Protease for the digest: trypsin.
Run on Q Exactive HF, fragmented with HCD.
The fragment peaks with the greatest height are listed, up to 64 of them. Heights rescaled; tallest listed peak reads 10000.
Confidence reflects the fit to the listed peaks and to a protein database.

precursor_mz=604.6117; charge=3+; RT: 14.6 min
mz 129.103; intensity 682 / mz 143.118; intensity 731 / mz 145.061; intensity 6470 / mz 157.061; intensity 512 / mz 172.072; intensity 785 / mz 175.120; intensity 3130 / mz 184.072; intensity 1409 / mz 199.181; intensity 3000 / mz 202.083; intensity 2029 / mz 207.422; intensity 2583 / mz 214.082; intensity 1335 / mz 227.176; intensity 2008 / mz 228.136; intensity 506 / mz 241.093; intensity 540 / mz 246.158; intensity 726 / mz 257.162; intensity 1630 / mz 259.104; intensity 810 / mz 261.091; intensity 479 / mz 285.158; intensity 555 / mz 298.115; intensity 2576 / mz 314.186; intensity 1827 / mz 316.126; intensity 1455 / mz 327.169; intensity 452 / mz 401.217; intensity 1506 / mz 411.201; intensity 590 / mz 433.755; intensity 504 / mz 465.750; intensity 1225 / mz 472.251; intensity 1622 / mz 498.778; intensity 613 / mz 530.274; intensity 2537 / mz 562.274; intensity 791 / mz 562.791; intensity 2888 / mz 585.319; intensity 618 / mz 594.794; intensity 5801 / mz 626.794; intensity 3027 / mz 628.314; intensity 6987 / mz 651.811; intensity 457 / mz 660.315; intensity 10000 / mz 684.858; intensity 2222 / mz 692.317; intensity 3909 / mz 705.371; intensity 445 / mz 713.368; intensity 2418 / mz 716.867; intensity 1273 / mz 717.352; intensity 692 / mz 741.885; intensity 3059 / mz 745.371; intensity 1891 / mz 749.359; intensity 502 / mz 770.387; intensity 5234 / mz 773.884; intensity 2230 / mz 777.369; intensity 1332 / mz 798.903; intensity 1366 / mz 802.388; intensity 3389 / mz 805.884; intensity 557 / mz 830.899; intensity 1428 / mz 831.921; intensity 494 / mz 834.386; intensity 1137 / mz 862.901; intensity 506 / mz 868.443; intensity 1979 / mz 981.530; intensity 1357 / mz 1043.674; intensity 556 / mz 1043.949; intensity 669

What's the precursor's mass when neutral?
Computed: 1810.813 Da. Method: (m/z − 1.00728) × 3.

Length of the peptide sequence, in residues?
17 amino acid residues.

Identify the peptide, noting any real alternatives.
SGGGGLMEEM[Oxidation]NAM[Oxidation]LARR, firm

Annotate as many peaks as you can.
ion	m/z
b2	145.061
int(GGG)	172.072
y1	175.120
b3-H2O	184.072
b3	202.083
int(GGL)	228.136
b4-H2O	241.093
b4	259.104
int(GGGL)	285.158
b5-H2O	298.115
b5	316.126
b6-H2O	411.201
y9-CH4SO 2+	530.274
y9 2+	562.274
y10-CH4SO 2+	594.794
y10 2+	626.794
y11-CH4SO 2+	660.315
y11 2+	692.317
y13-CH4SO 2+	745.371
y14-CH4SO 2+	773.884
y13 2+	777.369
y15-CH4SO 2+	802.388
y14 2+	805.884
y16-CH4SO 2+	830.899
y15 2+	834.386
y16 2+	862.901

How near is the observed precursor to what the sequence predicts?
The expected m/z is 604.6114, making the error +0.5 ppm.

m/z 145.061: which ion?
m/z 145.061 is due to b2, that is, the first 2 residues (SG), charge 1+.